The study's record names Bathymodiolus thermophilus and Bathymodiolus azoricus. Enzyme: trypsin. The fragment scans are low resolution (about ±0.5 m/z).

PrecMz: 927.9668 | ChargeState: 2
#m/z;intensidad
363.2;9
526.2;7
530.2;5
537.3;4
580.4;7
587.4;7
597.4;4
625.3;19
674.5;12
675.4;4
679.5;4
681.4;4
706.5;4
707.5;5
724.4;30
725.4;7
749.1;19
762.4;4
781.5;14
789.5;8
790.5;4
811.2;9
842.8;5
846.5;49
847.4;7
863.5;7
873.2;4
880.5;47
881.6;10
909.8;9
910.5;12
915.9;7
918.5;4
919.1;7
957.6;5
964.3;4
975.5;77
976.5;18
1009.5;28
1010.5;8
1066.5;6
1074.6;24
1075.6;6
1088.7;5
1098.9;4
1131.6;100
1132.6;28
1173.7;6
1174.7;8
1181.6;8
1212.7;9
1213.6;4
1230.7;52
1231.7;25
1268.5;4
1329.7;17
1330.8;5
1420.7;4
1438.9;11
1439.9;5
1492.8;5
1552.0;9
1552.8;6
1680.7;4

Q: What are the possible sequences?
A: YAQYVVGVEGDSGLIER, 0.99

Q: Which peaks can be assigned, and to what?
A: y5 587.4, y6 674.5, y7 789.5, y8 846.5, y9 975.5, y10 1074.6, y11 1131.6, y12 1230.7, y13 1329.7, y14 1492.8, y15^2 811.2, b3 363.2, b4 526.2, b5 625.3, b6 724.4, b7 781.5, b8 880.5, b9 1009.5, b10 1066.5, b11 1181.6, b14 1438.9, b15 1552.0, b16 1680.7, y9-18 957.6, y12-18 1212.7, b6-18 706.5, b6-17 707.5, b8-17 863.5, b14-18 1420.7, a5 597.4, p-18^2 919.1, y6 isotope 675.4, b6 isotope 725.4, y7 isotope 790.5, y8 isotope 847.4, b8 isotope 881.6, y9 isotope 976.5, b9 isotope 1010.5, y10 isotope 1075.6, y11 isotope 1132.6, y12 isotope 1231.7, y13 isotope 1330.8, b14 isotope 1439.9, b15 isotope 1552.8

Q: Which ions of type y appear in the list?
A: y5, y6, y7, y8, y9, y10, y11, y12, y13, y14 and y15.

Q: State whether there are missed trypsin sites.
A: It has none.

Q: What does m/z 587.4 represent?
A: Identity of m/z 587.4: y5 - the last 5 residues (GLIER), charge 1+.

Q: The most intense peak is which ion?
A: For m/z 1131.6, the assignment is y11: the last 11 residues (GVEGDSGLIER), charge 1+.